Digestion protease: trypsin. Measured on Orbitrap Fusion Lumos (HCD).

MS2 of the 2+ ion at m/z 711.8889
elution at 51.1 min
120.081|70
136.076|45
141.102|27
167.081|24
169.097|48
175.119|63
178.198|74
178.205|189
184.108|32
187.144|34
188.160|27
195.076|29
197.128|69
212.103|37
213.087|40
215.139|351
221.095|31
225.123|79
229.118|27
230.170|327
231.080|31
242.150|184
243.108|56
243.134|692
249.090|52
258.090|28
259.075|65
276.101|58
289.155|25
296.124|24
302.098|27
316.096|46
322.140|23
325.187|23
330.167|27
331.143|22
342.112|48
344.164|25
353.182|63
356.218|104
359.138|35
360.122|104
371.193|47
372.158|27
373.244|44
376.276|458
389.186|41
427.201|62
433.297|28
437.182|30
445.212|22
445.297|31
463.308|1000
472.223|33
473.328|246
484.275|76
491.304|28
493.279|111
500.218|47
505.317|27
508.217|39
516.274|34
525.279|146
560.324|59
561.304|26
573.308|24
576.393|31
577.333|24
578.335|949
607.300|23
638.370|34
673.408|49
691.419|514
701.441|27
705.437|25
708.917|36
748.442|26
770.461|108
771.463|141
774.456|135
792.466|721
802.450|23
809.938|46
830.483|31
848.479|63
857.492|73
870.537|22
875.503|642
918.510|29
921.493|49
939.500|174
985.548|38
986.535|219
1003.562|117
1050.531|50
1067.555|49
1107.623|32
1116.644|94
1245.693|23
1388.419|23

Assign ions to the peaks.
mz,ion
215.139,a2
221.095,int(M[Oxidation]T-CO)
225.123,b2-H2O
229.118,int(LD)
230.170,tag ion
231.080,int(M[Oxidation]T-H2O)
242.150,int(LQ)
243.134,b2
249.090,int(M[Oxidation]T)
276.101,int(QM[Oxidation])
330.167,int(TLD)
353.182,int(ELQ-H2O)
356.218,b3
371.193,int(ELQ)
376.276,y1
389.186,int(LQM[Oxidation])
445.297,y2-H2O
463.308,y2
484.275,b4
525.279,y7-H2O^2
560.324,y3-H2O
561.304,y3-NH3
578.335,y3
673.408,y4-H2O
691.419,y4
774.456,y5-H2O
792.466,y5
875.503,y6-CH4SO
921.493,y6-H2O
939.500,y6
1003.562,y7-CH4SO
1050.531,y7-NH3
1067.555,y7
1116.644,y8-CH4SO
1245.693,y9-CH4SO

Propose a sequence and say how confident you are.
IELQM[Oxidation]TLDSK[TMT6plex]
Match confidence: confident, 99%

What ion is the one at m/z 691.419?
The ion y4 gives the peak at m/z 691.419; it corresponds to the last 4 residues (LDSK), charge 1+.